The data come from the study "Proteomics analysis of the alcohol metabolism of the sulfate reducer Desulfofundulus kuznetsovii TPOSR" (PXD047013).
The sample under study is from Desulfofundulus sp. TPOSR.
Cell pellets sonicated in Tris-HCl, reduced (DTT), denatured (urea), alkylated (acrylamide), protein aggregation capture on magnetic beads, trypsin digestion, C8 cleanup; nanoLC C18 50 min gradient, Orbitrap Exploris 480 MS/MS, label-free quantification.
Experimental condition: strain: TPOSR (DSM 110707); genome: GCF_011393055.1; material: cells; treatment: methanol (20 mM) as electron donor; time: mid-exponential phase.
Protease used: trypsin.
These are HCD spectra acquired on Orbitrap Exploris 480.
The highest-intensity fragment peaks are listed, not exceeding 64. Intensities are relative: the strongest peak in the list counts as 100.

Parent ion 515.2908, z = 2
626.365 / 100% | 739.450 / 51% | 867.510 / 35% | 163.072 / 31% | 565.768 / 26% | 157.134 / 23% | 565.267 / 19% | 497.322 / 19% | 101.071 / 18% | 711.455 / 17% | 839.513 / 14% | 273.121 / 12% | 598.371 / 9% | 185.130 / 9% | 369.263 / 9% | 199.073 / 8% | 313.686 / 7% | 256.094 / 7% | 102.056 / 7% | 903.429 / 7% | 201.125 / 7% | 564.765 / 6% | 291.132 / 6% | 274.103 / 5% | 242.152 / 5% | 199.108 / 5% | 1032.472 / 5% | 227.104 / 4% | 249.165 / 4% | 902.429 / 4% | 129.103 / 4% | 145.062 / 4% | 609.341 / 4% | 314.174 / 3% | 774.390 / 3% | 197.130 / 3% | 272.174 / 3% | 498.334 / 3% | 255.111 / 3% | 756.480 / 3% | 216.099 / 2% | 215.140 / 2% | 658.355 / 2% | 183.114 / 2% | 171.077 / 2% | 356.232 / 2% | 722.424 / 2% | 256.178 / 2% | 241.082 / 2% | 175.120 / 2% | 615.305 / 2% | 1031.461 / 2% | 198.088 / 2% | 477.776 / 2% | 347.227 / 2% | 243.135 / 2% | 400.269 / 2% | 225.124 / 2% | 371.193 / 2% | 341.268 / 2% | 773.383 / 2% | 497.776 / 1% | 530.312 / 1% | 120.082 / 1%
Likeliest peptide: RVLQEIQSG, probability 0.99
PTMs: none | Theoretical neutral mass: 1028.5615 Da | Protein: Ketol-acid reductoisomerase (NADP(+)) (ilvC, A0A1M6E5V0) | Cleavage: one end was not made by the enzyme
Matched peaks: 626.365: b5; 739.450: b6; 867.510: b7; 163.072: y2; 497.322: b4; 101.071: imm(Q); 711.455: a6; 839.513: a7; 273.121: y3-H2O; 598.371: a5; 369.263: b3; 313.686: b5^2; 102.056: imm(E); 291.132: y3; 274.103: y3-NH3; 242.152: int(LQ); 249.165: b4^2; 145.062: y2-H2O; 609.341: b5-NH3; 216.099: int(QS); 215.140: int(EI-CO); 722.424: b6-NH3; 256.178: b2; 198.088: int(QS-H2O); 477.776: b8^2; 243.135: int(EI); 225.124: int(EI-H2O); 371.193: int(LQE); 341.268: a3